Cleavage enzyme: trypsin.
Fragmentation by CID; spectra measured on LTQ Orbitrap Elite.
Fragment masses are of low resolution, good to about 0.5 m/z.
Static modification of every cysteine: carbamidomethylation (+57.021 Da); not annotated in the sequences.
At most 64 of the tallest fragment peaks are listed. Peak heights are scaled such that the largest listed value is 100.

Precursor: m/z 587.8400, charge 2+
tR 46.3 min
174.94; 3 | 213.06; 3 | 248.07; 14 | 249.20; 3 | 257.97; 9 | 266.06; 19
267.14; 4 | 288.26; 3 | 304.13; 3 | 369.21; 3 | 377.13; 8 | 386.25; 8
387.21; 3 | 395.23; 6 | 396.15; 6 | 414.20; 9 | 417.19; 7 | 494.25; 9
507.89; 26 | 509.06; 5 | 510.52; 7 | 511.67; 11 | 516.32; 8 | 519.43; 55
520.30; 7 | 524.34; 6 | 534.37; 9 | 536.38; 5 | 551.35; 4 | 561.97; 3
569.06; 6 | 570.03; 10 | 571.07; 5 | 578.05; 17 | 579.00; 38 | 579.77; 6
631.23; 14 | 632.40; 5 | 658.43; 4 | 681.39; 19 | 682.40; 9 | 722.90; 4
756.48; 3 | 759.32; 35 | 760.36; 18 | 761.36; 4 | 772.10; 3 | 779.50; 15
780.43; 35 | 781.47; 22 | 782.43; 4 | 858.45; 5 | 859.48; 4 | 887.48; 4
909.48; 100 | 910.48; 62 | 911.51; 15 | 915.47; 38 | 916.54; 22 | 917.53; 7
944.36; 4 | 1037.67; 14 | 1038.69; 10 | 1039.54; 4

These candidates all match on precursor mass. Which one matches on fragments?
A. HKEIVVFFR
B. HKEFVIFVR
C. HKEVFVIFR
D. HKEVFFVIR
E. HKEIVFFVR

D. Matched b and y ions by option: 9 for A, 8 for B, 11 for C, 14 for D and 9 for E.

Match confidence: near certain, 99%
Peak assignments: y7 at 909.48; y7 M+1 at 910.48; y8(2+) at 519.43; p-18(2+) at 579.00; y6 at 780.43; y6 M+1 at 781.47; b2 at 266.06; y5 at 681.39; y8 at 1037.67; b2-18 at 248.07; y8 M+1 at 1038.69; y4 at 534.37; y5 M+1 at 682.40; b4 at 494.25; b3-18 at 377.13; y4-18 at 516.32; b3 at 395.23; b7 at 887.48; y3-18 at 369.21; y3 at 387.21; y2 at 288.26